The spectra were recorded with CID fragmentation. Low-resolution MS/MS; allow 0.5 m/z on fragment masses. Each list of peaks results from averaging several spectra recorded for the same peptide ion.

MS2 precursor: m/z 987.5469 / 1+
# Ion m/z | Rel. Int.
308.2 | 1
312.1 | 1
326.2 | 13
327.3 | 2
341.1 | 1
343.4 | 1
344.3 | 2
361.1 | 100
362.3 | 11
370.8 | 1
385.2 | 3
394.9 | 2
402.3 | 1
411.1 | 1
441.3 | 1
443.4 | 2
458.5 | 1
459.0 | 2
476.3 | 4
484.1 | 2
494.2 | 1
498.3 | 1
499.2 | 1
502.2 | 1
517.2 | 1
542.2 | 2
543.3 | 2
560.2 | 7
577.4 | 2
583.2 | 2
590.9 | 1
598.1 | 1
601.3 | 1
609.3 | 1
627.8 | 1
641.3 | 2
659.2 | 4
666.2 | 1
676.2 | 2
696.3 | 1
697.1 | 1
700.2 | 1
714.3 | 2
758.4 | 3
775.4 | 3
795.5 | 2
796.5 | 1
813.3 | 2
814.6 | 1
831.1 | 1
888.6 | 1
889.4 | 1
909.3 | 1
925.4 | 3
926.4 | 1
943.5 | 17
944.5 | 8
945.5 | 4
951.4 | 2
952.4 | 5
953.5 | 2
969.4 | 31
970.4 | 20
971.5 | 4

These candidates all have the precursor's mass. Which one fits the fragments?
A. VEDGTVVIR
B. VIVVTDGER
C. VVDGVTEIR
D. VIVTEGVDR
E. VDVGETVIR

B, VIVVTDGER.

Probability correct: 0.99
Fragment annotation: 361.1: y3 | 775.4: y7 | 969.4: prec-H2O | 362.3: y3+i